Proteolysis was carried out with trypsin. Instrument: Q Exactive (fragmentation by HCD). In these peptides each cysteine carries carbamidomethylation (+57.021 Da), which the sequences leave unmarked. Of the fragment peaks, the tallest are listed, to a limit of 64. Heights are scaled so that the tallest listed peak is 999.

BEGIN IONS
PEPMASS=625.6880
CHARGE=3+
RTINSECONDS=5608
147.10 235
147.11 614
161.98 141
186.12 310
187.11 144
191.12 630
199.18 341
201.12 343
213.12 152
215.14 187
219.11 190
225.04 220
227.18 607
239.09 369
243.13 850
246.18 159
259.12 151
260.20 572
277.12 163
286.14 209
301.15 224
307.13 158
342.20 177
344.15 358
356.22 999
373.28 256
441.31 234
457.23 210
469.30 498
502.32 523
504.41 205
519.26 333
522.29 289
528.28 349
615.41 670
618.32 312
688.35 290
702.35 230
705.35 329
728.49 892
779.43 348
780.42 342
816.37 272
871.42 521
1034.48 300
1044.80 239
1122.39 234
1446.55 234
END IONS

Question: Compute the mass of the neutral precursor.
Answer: 1874.042 Da, found by subtracting 1.00728 from the m/z and multiplying the difference by 3.

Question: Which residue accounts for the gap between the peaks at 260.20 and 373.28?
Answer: A residue mass of 113.08, that of leucine or isoleucine (L/I), matches the observed gap of 113.08.

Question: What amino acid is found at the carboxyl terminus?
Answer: Residue: lysine (K).

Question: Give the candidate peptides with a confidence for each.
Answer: AFGKDVSVDDIILEILK
Chance of being right: 99%
Next best: nothing close

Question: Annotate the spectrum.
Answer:
- y1, 147.11
- y2, 260.20
- y3, 373.28
- y4, 502.32
- y5, 615.41
- y6, 728.49
- b2, 219.11
- b5, 519.26
- b6, 618.32
- b7, 705.35
- b10, 1034.48
- b6-NH3^2+, 301.15
- a2, 191.12
- int DII, 342.20
- int DDI, 344.15
- int ILE, 356.22
- int DDII, 457.23
- int IILE, 469.30

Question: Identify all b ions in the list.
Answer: b2, b5, b6, b7 and b10.

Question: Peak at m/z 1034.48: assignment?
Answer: What appears at m/z 1034.48 is b10, namely the first 10 residues (AFGKDVSVDD), charge 1+.

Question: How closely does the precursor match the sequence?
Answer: A theoretical m/z of 625.6873 puts the error at +1.1 ppm.

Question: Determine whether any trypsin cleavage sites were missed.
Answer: 1, namely after K4.